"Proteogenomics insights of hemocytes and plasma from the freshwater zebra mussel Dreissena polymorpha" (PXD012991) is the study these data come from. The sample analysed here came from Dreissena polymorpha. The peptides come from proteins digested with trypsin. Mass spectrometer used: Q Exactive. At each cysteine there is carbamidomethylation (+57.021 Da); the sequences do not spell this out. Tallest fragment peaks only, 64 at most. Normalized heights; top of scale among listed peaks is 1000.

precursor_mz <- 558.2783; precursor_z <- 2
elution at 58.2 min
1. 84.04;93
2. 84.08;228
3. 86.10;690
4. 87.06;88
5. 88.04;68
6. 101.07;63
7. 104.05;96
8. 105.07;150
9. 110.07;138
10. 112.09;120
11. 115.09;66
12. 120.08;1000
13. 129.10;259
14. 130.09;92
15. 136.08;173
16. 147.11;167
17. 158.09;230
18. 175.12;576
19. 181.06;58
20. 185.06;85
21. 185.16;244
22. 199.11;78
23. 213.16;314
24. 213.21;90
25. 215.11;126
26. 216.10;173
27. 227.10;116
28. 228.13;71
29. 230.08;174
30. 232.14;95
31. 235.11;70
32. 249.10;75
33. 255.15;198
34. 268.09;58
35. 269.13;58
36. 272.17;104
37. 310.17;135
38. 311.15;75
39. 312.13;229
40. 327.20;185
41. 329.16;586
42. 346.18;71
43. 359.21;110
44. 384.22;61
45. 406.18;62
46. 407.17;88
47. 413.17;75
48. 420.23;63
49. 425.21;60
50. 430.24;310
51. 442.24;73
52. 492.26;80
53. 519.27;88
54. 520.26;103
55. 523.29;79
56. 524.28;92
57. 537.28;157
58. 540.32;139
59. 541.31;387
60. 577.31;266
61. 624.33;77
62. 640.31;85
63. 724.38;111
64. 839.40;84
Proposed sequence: SQFLGYCLK (confidence 90%)
PTMs: only the fixed ones
Error: -5.4 ppm
Neutral mass: 1114.542 Da
Order not fixed by the main ion series: S1-Q2, F3-L4, G5-Y6, C7-L8
Labelled peaks:
m/z 84.04: immonium Q-NH3
m/z 84.08: immonium K-NH3
m/z 86.10: immonium L/I
m/z 101.07: immonium Q
m/z 120.08: immonium F
m/z 129.10: y1-H2O
m/z 130.09: y1-NH3
m/z 136.08: immonium Y
m/z 147.11: y1
m/z 216.10: b2
m/z 420.23: y3
m/z 640.31: y5